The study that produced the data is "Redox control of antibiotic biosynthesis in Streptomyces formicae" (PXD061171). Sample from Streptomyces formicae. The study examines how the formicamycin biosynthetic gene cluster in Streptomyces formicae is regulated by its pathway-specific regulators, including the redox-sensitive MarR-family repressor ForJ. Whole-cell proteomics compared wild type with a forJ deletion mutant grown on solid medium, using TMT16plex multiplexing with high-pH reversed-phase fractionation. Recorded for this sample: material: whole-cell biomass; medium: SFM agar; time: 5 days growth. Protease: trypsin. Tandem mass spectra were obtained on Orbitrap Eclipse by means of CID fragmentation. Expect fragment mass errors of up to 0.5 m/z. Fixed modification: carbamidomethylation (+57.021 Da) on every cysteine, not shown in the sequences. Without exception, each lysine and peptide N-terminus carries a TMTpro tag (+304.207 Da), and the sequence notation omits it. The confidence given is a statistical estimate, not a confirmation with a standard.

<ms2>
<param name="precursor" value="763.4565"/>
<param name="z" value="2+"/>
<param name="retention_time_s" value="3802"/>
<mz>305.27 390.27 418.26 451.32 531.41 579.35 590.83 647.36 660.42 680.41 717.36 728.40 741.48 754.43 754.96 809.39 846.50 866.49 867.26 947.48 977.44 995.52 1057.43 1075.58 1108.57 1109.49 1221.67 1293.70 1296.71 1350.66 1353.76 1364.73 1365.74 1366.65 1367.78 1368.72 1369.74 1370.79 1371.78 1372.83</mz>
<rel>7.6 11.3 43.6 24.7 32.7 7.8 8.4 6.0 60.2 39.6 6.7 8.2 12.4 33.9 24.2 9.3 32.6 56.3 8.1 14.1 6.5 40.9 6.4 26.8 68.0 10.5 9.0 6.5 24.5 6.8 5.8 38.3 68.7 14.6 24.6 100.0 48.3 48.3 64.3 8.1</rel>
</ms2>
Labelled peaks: 390.27 (a1) | 418.26 (b1) | 451.32 (y1) | 531.41 (b2) | 579.35 (y2) | 660.42 (b3) | 680.41 (y3) | 717.36 (b4) | 754.43 (parent-H2O²⁺) | 809.39 (y4) | 846.50 (b5) | 866.49 (y5) | 947.48 (b6) | 977.44 (y6-H2O) | 995.52 (y6) | 1057.43 (b7-H2O) | 1075.58 (b7) | 1108.57 (y7) | 1109.49 (y7 isotope)
Possible identities:
1. LLEGETQK (very high, 99%)
Molecular formula: C55[13C]14H118N12[15N]4O21
Monoisotopic mass: 1524.9009 Da
Error: -1.6 ppm
Bonds covered: 7 of 7
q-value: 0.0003
Source protein: Chaperone protein ClpB (clpB, A0A291QCB4)
Organism: Streptomyces formicae